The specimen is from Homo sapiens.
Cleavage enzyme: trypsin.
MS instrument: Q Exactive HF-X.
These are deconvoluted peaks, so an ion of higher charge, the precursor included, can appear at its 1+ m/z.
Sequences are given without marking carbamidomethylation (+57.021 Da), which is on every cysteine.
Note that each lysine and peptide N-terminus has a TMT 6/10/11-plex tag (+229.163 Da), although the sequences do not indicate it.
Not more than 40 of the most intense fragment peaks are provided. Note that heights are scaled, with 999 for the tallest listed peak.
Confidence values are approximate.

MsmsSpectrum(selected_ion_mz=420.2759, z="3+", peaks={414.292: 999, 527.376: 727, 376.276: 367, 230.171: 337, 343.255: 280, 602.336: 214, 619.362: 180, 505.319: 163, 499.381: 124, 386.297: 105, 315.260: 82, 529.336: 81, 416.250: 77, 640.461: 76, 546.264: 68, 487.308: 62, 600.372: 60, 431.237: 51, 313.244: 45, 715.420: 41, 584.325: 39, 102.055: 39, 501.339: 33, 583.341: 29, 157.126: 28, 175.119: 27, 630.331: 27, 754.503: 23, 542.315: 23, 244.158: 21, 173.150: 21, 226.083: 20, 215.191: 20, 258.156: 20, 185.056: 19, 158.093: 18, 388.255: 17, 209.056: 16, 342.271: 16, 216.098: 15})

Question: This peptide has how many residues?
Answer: It has 7 residues.

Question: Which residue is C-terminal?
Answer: Lysine, written K.

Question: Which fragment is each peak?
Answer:
y1: 376.276
y2: 505.319
y3: 619.362
b1: 343.255
b2: 414.292
b3: 527.376
b4: 640.461
b5: 754.503
y2-H2O: 487.308
y2-H2O^2: 244.158
y3-NH3: 602.336
y4-NH3: 715.420
a1: 315.260
a2: 386.297
a3: 499.381
immonium E: 102.055
intact tag: 230.171

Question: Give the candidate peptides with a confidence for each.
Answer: LALLNEK
Confidence: confident, 99%

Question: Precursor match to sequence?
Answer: -0.3 ppm, based on a calculated m/z of 420.2760.

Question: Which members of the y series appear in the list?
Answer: y1, y2 and y3.